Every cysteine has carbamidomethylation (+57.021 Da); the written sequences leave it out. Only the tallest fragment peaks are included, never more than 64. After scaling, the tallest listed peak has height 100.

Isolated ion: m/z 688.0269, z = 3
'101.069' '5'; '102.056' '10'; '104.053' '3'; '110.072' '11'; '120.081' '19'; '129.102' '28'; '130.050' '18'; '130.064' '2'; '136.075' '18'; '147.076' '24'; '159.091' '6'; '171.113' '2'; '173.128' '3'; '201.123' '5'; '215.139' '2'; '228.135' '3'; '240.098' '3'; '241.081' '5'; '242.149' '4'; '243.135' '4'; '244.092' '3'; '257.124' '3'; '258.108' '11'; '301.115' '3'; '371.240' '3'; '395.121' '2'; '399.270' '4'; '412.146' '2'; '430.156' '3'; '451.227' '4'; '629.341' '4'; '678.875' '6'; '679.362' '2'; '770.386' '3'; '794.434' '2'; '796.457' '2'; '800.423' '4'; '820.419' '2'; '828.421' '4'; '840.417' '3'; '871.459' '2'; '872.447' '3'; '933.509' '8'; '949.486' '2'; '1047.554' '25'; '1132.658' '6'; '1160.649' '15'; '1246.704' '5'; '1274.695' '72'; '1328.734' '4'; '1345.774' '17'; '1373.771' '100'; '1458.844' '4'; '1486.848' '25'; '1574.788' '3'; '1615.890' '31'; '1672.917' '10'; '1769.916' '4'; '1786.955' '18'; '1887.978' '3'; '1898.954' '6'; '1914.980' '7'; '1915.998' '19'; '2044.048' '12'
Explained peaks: y1 147.08, b2 242.15, b10 1160.65, b11 1274.70, b12 1373.77, b13 1486.85, b14 1615.89, b15 1672.92, b16 1786.96, b17 1916.00, y1-NH3 130.05, y2-H2O 258.11, y4-NH3 430.16, b11-NH3++ 629.34, b12-NH3++ 678.88, b16-NH3 1769.92, b17-NH3 1898.95, a10 1132.66, a11 1246.70, a12 1345.77, a13 1458.84, int LG 171.11, int LE-CO 215.14, int QV 228.14, int LE 243.14, int NE 244.09, int EGN 301.12, E immonium 102.06, H immonium 110.07
Possible sequences:
1. IQVRLGEHNINVLEGNEQ (99%)
Mods: none
Elemental formula: C87H144N28O30
Observed mass: 2061.059 Da
Stretches of unproven order: I1-Q2, V3-I10

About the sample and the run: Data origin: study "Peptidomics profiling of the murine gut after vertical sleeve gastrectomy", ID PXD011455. The sample was taken from Mus musculus. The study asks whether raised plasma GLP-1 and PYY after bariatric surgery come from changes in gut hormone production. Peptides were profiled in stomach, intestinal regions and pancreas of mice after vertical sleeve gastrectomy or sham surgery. Sample conditions: extract: 80% acetonitrile supernatant, HLB solid phase extraction, reduced and alkylated peptides. The peptides were measured without protease digestion. Mass spectrometer used: Q Exactive.